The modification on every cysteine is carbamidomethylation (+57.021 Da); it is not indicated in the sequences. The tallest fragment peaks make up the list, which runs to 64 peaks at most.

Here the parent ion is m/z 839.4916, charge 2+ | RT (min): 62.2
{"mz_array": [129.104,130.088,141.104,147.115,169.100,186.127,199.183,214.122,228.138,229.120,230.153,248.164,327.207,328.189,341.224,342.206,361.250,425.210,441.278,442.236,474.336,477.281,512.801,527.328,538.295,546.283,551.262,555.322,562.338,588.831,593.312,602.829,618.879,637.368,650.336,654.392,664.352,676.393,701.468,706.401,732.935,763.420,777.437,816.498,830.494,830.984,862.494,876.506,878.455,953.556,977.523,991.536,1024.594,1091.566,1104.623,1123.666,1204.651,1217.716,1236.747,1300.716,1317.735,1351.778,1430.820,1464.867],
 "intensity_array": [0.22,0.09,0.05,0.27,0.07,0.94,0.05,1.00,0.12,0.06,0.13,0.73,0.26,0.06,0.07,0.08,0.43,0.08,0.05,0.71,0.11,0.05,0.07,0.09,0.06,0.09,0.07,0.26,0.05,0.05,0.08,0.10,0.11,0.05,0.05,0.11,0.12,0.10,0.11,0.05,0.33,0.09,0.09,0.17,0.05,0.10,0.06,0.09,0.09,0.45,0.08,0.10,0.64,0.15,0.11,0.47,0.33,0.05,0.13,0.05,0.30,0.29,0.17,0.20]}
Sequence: NVLDIVAHDNLIITK (high, 99%)
Modified residues: none | Molecular formula: C75H128N20O23 | Intensity explained: 90% | Cleavages seen: 13 of 14 | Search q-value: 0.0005 | Species: Brochothrix thermosphacta | Observed mass: 1676.969 Da
Ion assignments:
y1 +K: 147.115
y2 +T: 248.164
y3 +I: 361.250
y4 +I: 474.336
y6 +NL: 701.468
y7 +D: 816.498
y8 +H: 953.556
y8^2+: 477.281
y9 +A: 1024.594
y9^2+: 512.801
y10 +V: 1123.666
y10^2+: 562.338
y11 +I: 1236.747
y11^2+: 618.879
y12 +D: 1351.778
y12^2+: 676.393
y13 +L: 1464.867
y13^2+: 732.935
b2 +NV: 214.122
b3 +L: 327.207
b4 +D: 442.236
b5 +I: 555.322
b6 +V: 654.392
b8 +AH: 862.494
b9 +D: 977.523
b10 +N: 1091.566
b10^2+: 546.283
b11 +L: 1204.651
b11^2+: 602.829
b12 +I: 1317.735
b13 +I: 1430.820
y1-H2O: 129.104
y1-NH3: 130.088
y2-H2O: 230.153
b4-NH3: 425.210
b5-NH3: 538.295
b6-NH3: 637.368
b12-NH3: 1300.716
a2: 186.127
a5: 527.328
precursor-H2O^2+: 830.494
precursor-NH3^2+: 830.984
internal NL: 228.138
internal LD: 229.120
internal VLD: 328.189
internal NLI: 341.224
internal LDI: 342.206
internal VLDI: 441.278

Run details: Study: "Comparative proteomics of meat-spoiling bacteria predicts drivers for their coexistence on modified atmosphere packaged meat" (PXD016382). Recorded for this sample: material: bacterial cells; medium: meat simulation medium; time: exponential growth phase. Digestion was done with trypsin. Precursors were fragmented using HCD; instrument: Q Exactive HF-X.